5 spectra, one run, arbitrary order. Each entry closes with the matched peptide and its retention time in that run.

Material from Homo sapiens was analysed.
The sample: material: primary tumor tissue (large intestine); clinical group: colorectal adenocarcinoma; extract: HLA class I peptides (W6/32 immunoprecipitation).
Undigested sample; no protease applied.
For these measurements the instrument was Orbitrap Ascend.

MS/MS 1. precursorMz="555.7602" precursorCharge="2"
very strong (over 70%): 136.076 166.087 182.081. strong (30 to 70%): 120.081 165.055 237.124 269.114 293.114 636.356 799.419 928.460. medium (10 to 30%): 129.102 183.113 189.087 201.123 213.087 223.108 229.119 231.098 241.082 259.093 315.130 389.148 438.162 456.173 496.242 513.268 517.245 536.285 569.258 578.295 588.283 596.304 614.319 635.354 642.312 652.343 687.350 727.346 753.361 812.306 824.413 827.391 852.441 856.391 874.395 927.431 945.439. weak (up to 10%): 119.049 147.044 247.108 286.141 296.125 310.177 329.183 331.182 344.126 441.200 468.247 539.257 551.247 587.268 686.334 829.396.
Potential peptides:
* EEVKQMEAF	0.99
Marked peaks:
y(1) 166.087
y(2) 237.124
y(6) 753.361
b(2) 259.093
b(5) 614.319
b(7) 874.395
b(8) 945.439
b(2)-H2O 241.082
b(4)-H2O 468.247
b(5)-H2O 596.304
b(6)-H2O 727.346
b(7)-H2O 856.391
b(8)-H2O 927.431
a(2) 231.098
int(QME) 389.148
int(KQME) 517.245
immonium F 120.081
Retention time: 57.7 min

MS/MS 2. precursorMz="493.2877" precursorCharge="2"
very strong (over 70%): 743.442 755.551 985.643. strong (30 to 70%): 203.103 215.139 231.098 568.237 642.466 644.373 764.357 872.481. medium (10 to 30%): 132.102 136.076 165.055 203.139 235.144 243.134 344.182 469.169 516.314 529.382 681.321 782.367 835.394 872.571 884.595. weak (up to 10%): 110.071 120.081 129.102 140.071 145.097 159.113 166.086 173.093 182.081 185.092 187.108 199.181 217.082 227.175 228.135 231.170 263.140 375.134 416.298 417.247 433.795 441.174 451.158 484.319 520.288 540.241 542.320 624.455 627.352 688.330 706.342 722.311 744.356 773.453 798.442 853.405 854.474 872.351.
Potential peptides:
* IEVQVREL	0.99
Marked peaks:
y(1) 132.102
y(3) 417.247
y(4) 516.314
y(5) 644.373
y(6) 743.442
y(7) 872.481
b(2) 243.134
b(7) 854.474
y(5)-NH3 627.352
a(2) 215.139
Looks chimeric with: TELLIRKL (2+, m/z 493.32): b(2) 231.098, b(3) 344.182, y(3) 416.298, y(4) 529.382, y(5) 642.466, y(6) 755.551, y(7) 884.595
Retention time: 65.8 min

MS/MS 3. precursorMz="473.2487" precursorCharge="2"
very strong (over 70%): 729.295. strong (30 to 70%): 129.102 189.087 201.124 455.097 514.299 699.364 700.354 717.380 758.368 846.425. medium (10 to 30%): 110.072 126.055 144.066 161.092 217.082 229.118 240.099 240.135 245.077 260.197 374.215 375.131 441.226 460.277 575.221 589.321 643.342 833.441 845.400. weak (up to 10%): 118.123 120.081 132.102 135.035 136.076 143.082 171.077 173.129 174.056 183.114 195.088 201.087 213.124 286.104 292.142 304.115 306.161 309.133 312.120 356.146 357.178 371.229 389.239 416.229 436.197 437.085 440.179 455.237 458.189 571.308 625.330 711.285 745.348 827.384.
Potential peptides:
* VEQEAEKL	0.99
Marked peaks:
y(1) 132.102
y(2) 260.197
y(3) 389.239
y(4) 460.277
y(5) 589.321
y(6) 717.380
y(7) 846.425
b(2) 229.118
b(3) 357.178
y(3)-H2O 371.229
y(5)-H2O 571.308
y(6)-H2O 699.364
y(6)-NH3 700.354
a(2) 201.124
int(EQEA) 458.189
Retention time: 29.6 min

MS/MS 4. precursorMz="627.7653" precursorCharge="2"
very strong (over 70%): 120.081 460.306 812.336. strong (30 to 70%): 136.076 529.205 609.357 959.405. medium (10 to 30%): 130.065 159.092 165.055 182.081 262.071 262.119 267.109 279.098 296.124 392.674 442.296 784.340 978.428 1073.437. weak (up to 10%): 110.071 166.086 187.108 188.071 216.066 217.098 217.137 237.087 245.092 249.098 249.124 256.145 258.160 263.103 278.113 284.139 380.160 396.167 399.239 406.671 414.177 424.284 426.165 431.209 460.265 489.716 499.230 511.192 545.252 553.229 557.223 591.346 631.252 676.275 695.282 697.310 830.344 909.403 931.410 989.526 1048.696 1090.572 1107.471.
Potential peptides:
* HEFDPWFNY	0.99
Marked peaks:
y(1) 182.081
y(2) 296.124
b(2) 267.109
b(3) 414.177
b(4) 529.205
b(6) 812.336
b(6)++ 406.671
b(7) 959.405
y(2)-H2O 278.113
y(2)-NH3 279.098
y(3)-NH3 426.165
b(2)-H2O 249.098
b(3)-H2O 396.167
b(4)-H2O 511.192
a(6) 784.340
a(7) 931.410
int(PW-CO) 256.145
int(FN) 262.119
int(FD) 263.103
int(PW) 284.139
int(PWF) 431.209
int(PWFN) 545.252
immonium H 110.071
immonium F 120.081
immonium Y 136.076
immonium W 159.092
Retention time: 106.1 min

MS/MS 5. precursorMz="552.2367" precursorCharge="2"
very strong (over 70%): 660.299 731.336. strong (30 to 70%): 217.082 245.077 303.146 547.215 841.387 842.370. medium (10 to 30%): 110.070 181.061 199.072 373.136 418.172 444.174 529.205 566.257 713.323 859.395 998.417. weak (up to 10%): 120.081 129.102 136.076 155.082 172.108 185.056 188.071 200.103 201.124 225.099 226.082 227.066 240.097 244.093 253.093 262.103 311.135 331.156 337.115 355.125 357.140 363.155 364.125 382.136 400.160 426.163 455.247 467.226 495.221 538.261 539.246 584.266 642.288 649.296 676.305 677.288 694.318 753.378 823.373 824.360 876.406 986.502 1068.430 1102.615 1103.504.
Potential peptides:
* DEQALEDHF	0.99
Marked peaks:
y(2) 303.146
y(3) 418.172
y(4) 547.215
y(5) 660.299
y(6) 731.336
y(7) 859.395
b(2) 245.077
b(3) 373.136
b(4) 444.174
y(3)-H2O 400.160
y(4)-H2O 529.205
y(5)-H2O 642.288
y(6)-H2O 713.323
y(7)-H2O 841.387
y(7)-NH3 842.370
b(2)-H2O 227.066
b(3)-H2O 355.125
b(4)-H2O 426.163
b(5)-H2O 539.246
a(2) 217.082
int(QA-CO) 172.108
int(QA) 200.103
int(DH-CO) 225.099
int(DH) 253.093
int(EDH-H2O) 364.125
int(EDH) 382.136
int(LEDH) 495.221
immonium H 110.070
immonium F 120.081
Retention time: 61.6 min